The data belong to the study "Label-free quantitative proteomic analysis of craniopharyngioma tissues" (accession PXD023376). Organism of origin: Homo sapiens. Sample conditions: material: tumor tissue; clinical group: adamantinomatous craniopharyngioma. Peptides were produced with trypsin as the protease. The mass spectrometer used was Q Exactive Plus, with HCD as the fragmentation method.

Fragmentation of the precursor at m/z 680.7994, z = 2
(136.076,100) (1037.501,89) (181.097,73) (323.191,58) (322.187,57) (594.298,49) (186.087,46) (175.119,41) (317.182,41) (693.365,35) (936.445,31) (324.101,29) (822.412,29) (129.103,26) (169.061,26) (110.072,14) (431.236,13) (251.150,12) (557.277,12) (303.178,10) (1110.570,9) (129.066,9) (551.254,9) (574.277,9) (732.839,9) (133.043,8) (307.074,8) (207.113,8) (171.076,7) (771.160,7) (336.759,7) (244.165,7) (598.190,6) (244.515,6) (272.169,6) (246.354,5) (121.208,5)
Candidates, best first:
  YC[+57.0215]TNEVYQQR, confident
Mods: carbamidomethylation on C2
Formula: C57H85N17O20S
Monoisotopic mass: 1359.5877 Da
Error: -2.6 ppm
Share of listed intensity explained: 47%
Backbone bonds with an ion: 8 of 9
Source protein: Rho guanine nucleotide exchange factor 26 (ARHGEF26, Q96DR7)
Location: 532-541
Taxon: Homo sapiens
Neutral mass: 1359.584 Da
Peak labels:
175.119 → y1
303.178 → y2
431.236 → y3
594.298 → y4
693.365 → y5
822.412 → y6
936.445 → y7
1037.501 → y8
324.101 → b2
133.043 → Imm-C(cam)
136.076 → Imm-Y